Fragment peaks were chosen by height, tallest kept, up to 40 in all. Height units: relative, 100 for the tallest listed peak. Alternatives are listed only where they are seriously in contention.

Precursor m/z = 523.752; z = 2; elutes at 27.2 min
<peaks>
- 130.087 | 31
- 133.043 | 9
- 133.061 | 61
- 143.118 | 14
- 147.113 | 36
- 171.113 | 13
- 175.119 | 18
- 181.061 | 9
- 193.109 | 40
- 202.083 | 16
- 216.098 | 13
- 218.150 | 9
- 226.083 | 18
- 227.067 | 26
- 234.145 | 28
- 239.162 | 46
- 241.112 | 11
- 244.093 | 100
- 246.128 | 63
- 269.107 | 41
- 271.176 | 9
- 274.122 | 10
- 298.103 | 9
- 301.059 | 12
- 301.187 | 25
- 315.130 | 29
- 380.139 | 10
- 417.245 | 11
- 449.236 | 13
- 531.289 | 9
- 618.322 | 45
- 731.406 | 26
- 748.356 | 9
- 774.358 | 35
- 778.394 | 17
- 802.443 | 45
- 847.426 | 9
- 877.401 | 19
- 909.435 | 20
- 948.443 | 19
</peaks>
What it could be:
* HMESLSQSK (0.99)
PTMs: none | Share of listed intensity explained: 21% | Cleavages seen: 5 of 8 | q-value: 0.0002 | Source protein: Enhancer of mRNA-decapping protein 3 (EDC3, Q96F86) | Position in protein: 145-153
Peak assignments: 130.087 -> y1-17; 147.113 -> y1; 234.145 -> y2; 241.112 -> a2; 269.107 -> b2; 380.139 -> b3-18; 449.236 -> y4; 778.394 -> y7; 909.435 -> y8
Probable second peptide in the scan: DQALSNAQAK, 2+, precursor 523.27. Ions: 218.150 -> y2; 244.093 -> b2; 315.130 -> b3; 417.245 -> y4; 531.289 -> y5; 618.322 -> y6; 731.406 -> y7; 802.443 -> y8

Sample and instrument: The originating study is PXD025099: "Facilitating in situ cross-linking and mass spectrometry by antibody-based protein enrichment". The sample under study is from Homo sapiens. Experimental condition: treatment: no cross-linker; extract: anti-CCT antibody immunoprecipitation. Protease used: trypsin. Instrument used: Q Exactive HF. Fragmentation used: HCD.